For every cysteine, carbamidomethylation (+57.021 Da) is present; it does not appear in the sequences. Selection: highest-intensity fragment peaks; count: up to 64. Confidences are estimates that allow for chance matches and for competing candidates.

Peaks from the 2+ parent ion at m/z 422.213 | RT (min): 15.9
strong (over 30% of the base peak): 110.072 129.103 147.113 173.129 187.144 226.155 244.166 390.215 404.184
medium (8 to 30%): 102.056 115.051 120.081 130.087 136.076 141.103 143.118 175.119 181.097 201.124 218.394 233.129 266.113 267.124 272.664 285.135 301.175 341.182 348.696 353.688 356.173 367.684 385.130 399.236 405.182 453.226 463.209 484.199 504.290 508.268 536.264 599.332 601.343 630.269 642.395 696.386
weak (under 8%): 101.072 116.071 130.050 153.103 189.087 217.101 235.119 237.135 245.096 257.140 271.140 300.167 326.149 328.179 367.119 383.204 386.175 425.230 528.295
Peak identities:
147.113: y1 +K
244.166: y2 +P
528.295: y4 +FH
599.332: y5 +A
300.167: y5^2
696.386: y6 +P
348.696: y6^2
245.096: b2 +M[Oxidation]P
129.103: y1-H2O
130.087: y1-NH3
226.155: y2-H2O
181.097: b2-CH4SO
536.264: b5-CH4SO
217.101: a2
390.215: p-CH4SO^2
356.173: AFH internal
453.226: PAFH internal
110.072: immonium H
120.081: immonium F
Proposed sequence: M[Oxidation]PAFHPK
Confidence in the match: 0.99
Mods: oxidation on M1
Chemical formula: C39H58N10O9S
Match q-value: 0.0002
Source protein: Zinc finger protein 516 (ZNF516, Q92618)
Organism: Homo sapiens
Residues the ladder does not order: F4-H5

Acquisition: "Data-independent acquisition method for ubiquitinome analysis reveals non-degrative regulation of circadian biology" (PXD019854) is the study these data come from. The material is from Homo sapiens. Sample details: strain: U2OS; material: cells; treatment: MG132 (proteasome inhibitor); dose: 10 µM; time: 4 h; medium: DMEM with 10% fetal bovine serum; extract: diGly (K-ε-GG) antibody enrichment; fraction: pool P1. Enzyme: trypsin. Which instrument and fragmentation? Q Exactive and HCD.